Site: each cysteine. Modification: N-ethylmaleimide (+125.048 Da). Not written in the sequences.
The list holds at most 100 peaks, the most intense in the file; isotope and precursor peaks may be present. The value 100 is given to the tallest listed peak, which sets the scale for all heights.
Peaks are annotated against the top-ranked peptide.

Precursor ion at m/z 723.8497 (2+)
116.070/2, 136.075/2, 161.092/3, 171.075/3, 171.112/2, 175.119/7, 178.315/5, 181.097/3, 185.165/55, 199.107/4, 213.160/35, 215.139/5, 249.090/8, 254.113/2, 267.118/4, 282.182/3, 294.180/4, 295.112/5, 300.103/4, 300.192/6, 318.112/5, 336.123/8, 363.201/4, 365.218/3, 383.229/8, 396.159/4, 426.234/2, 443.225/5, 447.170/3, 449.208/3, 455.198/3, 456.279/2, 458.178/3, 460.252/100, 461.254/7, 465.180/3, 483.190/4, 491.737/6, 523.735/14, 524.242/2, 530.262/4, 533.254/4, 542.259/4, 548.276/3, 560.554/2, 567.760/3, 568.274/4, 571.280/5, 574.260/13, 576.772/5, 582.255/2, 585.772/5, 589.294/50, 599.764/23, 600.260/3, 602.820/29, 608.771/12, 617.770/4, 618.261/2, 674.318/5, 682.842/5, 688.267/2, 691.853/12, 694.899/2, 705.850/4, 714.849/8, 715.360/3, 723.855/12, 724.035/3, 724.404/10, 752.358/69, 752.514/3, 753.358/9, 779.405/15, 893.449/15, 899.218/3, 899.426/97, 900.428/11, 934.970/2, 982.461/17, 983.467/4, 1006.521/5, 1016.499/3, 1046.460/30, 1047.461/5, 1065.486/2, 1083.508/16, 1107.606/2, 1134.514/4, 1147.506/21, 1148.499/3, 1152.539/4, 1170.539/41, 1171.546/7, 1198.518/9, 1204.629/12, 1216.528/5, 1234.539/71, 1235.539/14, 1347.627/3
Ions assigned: 175.119 = y1, 363.201 = y3, 460.252 = y4, 589.294 = y5, 752.358 = y6, 899.426 = y7, 1046.460 = y8, 523.735 = y8++, 1147.506 = y9, 574.260 = y9++, 1234.539 = y10, 617.770 = y10++, 1347.627 = y11, 674.318 = y11++, 213.160 = b2, 300.192 = b3, 548.276 = b5, 443.225 = y4-NH3, 571.280 = y5-H2O, 982.461 = y8-CH4SO, 491.737 = y8-CH4SO++, 1083.508 = y9-CH4SO, 542.259 = y9-CH4SO++, 1170.539 = y10-CH4SO, 1216.528 = y10-H2O, 585.772 = y10-CH4SO++, 608.771 = y10-H2O++, 282.182 = b3-H2O, 383.229 = b4-H2O, 530.262 = b5-H2O, 185.165 = a2, 691.853 = prec-CH4SO++, 714.849 = prec-H2O++, 723.855 = prec++, 249.090 = TM[Oxidation] internal, 267.118 = M[Oxidation]F-CO internal, 295.112 = M[Oxidation]F internal, 318.112 = STM[Oxidation]-H2O internal, 336.123 = STM[Oxidation] internal, 396.159 = TM[Oxidation]F internal, 449.208 = LSTM[Oxidation] internal, 458.178 = M[Oxidation]FY internal, 483.190 = STM[Oxidation]F internal, 136.075 = Imm-Y, 461.254 = y4 iso1, 753.358 = y6 iso1, 900.428 = y7 iso1, 983.467 = y8-CH4SO iso1, 1047.461 = y8 iso1, 1171.546 = y10-CH4SO iso1, 1235.539 = y10 iso1
Best candidate: VLSTM[Oxidation]FYEPSTR
ID confidence: 0.99
Formula: C64H99N15O21S | Calculated monoisotopic mass: 1445.6861 Da | Precursor mass error: -0.8 ppm | Intensity explained: 78% | Backbone bonds with an ion: 10 of 11 | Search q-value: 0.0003 | Observed mass: 1445.685 Da | Residues the ladder does not order: S10-T11

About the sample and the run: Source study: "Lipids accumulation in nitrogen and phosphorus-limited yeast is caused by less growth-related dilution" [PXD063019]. Organisms in this study: Yarrowia lipolytica and Rhodotorula toruloides. enzyme=trypsin. Frag. method: HCD.